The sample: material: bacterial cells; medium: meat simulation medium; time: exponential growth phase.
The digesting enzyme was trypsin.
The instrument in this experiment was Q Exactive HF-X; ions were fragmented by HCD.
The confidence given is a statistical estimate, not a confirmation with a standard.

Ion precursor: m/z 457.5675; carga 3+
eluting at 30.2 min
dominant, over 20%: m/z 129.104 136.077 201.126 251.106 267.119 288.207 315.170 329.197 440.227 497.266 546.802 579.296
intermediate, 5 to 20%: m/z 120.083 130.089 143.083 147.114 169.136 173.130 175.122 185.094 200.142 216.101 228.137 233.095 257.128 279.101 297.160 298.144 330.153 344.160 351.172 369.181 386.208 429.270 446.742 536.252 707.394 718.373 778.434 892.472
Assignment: DYVTNAKPSGYR 0.99
Monoisotopic mass: 1369.6626 Da
Error: +13.1 ppm
Bond coverage: 7 of 11
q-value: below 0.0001
Order not shown by the fragments: D1-Y2, P8-Y11
Annotation:
  251.106 a2
  579.296 y5
  136.077 Y immonium
  497.266 y9 2+
  315.170 int VTN
  546.802 y10 2+
  201.126 int VT
  279.101 b2
  175.122 y1
  216.101 int TN
  200.142 int AK
  707.394 y6
  778.434 y7
  297.160 int VTN-H2O
  446.742 y8 2+
  173.130 int VT-CO
  386.208 int VTNA
  892.472 y8
  185.094 int PS